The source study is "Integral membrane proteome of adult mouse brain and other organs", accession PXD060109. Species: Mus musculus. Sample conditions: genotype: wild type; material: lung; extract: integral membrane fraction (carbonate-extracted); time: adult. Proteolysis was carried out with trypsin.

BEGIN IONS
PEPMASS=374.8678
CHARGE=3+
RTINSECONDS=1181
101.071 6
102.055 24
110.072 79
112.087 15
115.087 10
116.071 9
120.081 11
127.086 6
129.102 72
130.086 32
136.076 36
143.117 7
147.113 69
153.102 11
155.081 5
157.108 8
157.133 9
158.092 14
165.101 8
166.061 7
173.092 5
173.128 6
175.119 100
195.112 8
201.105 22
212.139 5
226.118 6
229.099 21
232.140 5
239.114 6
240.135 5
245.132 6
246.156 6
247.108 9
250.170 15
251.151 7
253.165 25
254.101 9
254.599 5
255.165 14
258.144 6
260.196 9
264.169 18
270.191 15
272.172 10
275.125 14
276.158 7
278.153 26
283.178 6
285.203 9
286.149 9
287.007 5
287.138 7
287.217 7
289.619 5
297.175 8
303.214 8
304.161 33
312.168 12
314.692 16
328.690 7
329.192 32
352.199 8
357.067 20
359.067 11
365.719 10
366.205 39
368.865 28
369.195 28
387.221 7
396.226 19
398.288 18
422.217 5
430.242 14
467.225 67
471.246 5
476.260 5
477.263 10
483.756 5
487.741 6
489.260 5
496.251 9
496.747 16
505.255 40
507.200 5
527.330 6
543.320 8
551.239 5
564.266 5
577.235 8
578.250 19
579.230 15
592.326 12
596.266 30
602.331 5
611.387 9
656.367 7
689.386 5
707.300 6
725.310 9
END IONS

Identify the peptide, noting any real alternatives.
IRKEEYER
Probability correct: 0.99

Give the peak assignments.
175.12 [y1], 467.23 [y3], 505.26 [y7++], 136.08 [Imm-Y], 304.16 [y2], 596.27 [y4], 368.87 [precursor-H2O+++], 369.20 [precursor-NH3+++], 253.17 [b2-NH3], 102.06 [Imm-E], 264.17 [b4++], 398.29 [b3], 496.75 [y7-NH3++], 270.19 [b2], 112.09 [Imm-R-NH3], 158.09 [y1-NH3], 255.17 [b4-H2O++], 496.25 [y7-H2O++], 725.31 [y5], 286.15 [y2-H2O], 157.11 [y1-H2O], 287.14 [y2-NH3], 328.69 [b5++], 656.37 [b5], 527.33 [b4], 707.30 [y5-H2O], 127.09 [b2-NH3++]

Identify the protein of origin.
Deoxynucleoside triphosphate triphosphohydrolase SAMHD1 (Samhd1, Q60710), residues 510 to 517.